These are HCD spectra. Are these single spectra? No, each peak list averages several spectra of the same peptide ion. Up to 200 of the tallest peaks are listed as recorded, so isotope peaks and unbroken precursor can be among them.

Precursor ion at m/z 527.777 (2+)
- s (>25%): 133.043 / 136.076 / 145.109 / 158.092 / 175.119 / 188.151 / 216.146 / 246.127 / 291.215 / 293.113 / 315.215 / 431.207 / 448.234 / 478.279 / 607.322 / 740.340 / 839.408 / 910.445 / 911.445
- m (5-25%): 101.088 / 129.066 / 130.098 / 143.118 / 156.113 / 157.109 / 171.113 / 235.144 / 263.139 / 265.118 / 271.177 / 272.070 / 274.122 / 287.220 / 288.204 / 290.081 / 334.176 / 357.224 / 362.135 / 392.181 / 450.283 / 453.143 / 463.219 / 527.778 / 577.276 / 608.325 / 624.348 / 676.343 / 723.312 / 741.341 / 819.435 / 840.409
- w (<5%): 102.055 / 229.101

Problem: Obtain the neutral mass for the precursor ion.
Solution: 1053.539 Da = 2 × (m/z − 1.00728).

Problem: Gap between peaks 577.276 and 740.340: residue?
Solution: Gap: 163.064 | Match: tyrosine (Y) | Residue mass: 163.063

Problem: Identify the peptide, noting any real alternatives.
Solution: [iTRAQ4plex]-AVYEC[Carbamidomethyl]LR
How sure: confident, 99%

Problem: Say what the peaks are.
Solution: imm. E 102.06, imm. C(cam) 133.04, imm. Y 136.08, whole tag 145.11, y1-18 157.11, y1-17 158.09, y1 175.12, a1 188.15, b1 216.15, internal-VY-28 235.14, internal-C[Carbamidomethyl]L-28 246.13, internal-VY 263.14, internal-YE-28 265.12, y2-17 271.18, internal-EC[Carbamidomethyl]-18 272.07, internal-C[Carbamidomethyl]L 274.12, a2 287.22, y2 288.20, internal-EC[Carbamidomethyl] 290.08, internal-YE 293.11, b2 315.22, internal-VYE 392.18, y3-17 431.21, y3 448.23, a3 450.28, internal-YEC[Carbamidomethyl] 453.14, b3 478.28, p(2+) 527.78, y4 577.28, b4 607.32, b4 isotope 608.33, y5-17 723.31, y5 740.34, y5 isotope 741.34, y6 839.41, y6 isotope 840.41

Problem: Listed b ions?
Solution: b1, b2, b3 and b4.

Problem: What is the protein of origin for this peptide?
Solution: Ribulose bisphosphate carboxylase large chain (rbcL, O03042), residues 188 to 194; the same sequence is also encoded elsewhere (other genes: 1).

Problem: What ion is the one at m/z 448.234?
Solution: m/z 448.234 is y3: the last 3 residues (CLR), charge 1+.